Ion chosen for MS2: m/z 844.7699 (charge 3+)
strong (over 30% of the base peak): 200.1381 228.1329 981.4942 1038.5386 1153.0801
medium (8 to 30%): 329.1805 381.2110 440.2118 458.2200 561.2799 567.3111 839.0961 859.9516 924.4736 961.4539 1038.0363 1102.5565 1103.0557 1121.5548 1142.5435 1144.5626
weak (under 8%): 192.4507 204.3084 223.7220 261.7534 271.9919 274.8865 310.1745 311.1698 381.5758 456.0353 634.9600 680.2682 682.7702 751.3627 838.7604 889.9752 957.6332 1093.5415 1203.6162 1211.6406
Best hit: (+57.02)-AVTELNEPLSNEDRNLLSVAYK
Conf.: 0.35
Precursor neutral mass: 2531.288 Da
Assignments:
200.14 → a2+
228.13 → b2+
310.17 → y2+
311.17 → b3-H2O+
329.18 → b3+
381.21 → y3+
440.21 → b4-H2O+
458.22 → b4+
567.31 → y5+
838.76 → precursor-H2O+++
839.10 → precursor-NH3+++
859.95 → y15++
924.47 → y16++
981.49 → y17++
1038.04 → y18++
1038.54 → y18++ isotope
1093.54 → b10-H2O+
1102.56 → y19++
1103.06 → b20-H2O++
1144.56 → y20-NH3++
1153.08 → y20++

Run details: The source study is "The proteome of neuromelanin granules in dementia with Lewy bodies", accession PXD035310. The origin of the sample is Homo sapiens. Protease: trypsin. Instrument = Orbitrap Fusion Lumos; fragmentation = HCD.